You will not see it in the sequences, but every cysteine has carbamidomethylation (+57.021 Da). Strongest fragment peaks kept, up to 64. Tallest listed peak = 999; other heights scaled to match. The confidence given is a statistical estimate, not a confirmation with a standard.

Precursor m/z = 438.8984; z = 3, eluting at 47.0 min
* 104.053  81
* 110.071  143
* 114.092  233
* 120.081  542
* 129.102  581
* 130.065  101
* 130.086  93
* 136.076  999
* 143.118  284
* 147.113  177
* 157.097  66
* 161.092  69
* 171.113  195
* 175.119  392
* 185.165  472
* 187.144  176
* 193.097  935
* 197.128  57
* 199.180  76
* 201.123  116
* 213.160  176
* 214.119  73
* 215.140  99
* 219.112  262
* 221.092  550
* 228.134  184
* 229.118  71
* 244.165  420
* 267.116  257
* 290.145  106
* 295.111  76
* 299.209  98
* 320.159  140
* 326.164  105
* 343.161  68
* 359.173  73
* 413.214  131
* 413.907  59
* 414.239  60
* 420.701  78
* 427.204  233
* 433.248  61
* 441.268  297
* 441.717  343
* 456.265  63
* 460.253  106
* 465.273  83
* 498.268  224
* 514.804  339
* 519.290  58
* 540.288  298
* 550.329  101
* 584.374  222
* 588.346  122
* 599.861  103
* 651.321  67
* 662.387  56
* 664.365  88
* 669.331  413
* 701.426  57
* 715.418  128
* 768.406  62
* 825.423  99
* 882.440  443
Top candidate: GYVLGGVELHDR (0.99)
Modifications: none | Precursor mass error: +0.4 ppm | Bonds covered: 10 of 11 | Order not fixed by the main ion series: G1-Y2
Labelled peaks: 175.119 y1, 290.145 y2, 427.204 y3, 540.288 y4, 669.331 y5, 768.406 y6, 825.423 y7, 413.214 y7++, 882.440 y8, 498.268 y9++, 221.092 b2, 320.159 b3, 433.248 b4, 651.321 y5-H2O, 326.164 y5-H2O++, 193.097 a2, 129.102 int GV-CO, 143.118 int LG-CO, 157.097 int GV, 171.113 int LG, 185.165 int VL-CO, 201.123 int VE-CO, 213.160 int VL, 214.119 int GGV, 228.134 int LGG, 229.118 int VE, 343.161 int GGVE, 110.071 H immonium, 136.076 Y immonium

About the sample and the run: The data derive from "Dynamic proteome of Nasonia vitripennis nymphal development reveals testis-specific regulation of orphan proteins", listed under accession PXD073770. The sample comes from Nasonia vitripennis. Enzyme used for proteolysis: trypsin. Which instrument? Q Exactive HF.